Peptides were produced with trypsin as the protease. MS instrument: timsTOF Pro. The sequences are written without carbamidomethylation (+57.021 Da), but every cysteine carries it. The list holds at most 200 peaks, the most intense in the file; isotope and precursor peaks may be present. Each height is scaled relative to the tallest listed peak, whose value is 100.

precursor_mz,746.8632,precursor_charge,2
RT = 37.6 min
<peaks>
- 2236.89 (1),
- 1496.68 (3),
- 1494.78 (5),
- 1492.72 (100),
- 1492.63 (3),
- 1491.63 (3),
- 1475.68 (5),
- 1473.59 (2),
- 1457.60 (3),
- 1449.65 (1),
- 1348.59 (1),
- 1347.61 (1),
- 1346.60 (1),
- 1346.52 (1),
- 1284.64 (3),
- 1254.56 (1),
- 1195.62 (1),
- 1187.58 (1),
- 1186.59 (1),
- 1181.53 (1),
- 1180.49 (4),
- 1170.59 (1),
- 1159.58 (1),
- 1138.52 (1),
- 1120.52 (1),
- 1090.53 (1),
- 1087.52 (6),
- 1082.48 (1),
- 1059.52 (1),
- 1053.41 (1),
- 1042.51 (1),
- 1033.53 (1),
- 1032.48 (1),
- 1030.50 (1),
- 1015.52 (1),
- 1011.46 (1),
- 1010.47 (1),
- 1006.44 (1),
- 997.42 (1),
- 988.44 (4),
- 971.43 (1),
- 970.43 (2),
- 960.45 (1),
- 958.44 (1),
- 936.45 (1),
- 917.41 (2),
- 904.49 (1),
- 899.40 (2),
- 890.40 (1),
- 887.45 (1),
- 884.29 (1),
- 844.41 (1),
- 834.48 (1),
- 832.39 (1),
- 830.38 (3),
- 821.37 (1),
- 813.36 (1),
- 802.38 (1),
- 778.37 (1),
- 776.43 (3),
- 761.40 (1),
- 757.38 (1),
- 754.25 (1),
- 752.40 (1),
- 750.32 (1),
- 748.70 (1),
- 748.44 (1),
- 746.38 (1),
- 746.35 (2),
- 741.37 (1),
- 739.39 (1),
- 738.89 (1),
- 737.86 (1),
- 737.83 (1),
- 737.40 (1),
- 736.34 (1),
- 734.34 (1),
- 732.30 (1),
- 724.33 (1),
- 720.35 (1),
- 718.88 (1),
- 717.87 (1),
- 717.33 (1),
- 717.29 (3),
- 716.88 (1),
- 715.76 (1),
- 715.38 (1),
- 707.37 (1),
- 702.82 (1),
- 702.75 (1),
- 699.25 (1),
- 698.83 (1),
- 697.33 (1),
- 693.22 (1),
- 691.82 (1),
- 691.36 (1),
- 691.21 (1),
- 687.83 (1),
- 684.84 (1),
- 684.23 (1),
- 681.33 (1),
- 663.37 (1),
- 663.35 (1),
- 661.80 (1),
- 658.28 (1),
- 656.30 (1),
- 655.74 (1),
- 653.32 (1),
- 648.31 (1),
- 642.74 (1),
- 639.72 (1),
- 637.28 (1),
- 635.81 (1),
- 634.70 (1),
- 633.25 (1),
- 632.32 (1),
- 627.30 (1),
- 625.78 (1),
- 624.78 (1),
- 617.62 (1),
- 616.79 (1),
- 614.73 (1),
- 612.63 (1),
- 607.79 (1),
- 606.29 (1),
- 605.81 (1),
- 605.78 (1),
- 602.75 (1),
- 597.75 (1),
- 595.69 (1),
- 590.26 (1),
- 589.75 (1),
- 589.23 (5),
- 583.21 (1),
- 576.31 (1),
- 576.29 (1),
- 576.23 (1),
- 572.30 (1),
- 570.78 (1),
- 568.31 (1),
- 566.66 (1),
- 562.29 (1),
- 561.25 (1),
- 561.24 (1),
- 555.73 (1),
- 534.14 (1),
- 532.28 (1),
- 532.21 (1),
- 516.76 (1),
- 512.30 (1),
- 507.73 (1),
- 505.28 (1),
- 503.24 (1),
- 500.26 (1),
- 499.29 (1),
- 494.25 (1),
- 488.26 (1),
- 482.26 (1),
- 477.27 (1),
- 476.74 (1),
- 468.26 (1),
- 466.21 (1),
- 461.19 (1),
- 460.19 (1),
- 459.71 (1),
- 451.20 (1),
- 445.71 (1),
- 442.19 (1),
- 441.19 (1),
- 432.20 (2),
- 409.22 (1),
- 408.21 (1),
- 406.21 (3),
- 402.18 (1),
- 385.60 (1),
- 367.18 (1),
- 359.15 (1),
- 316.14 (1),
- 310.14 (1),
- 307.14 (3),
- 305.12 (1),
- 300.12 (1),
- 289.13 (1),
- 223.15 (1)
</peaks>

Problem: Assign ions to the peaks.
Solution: p 1492.72, b10 1087.52, b5 589.23, b9 988.44, y11 1284.64, y3 406.21, y7 776.43, y2 307.14, b6 717.29, b7 830.38, b9-H2O 970.43, b8 917.41, a4 432.20, b8-H2O 899.40, b11 isotope 1187.58, a7 802.38, b12 1346.60, b4 460.19, y5 576.31, b11 1186.59, y6 663.35, y9 1033.53, y4 505.28, y10 1170.59, a9 960.45, b9-H2O isotope 971.43, b4 isotope 461.19, p-H2O^2+ 737.86, y8 904.49, b7-NH3 813.36, b6^2+ 359.15, a10 1059.52, a5 561.24, y2-H2O 289.13, y9-H2O 1015.52, y12^2+ 691.36, b12 isotope 1347.61, b3-H2O 305.12, y8-NH3 887.45, y4-NH3 488.26

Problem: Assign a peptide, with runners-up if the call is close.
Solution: [-17.0265]-QPNHEQLSAVVCK, 99%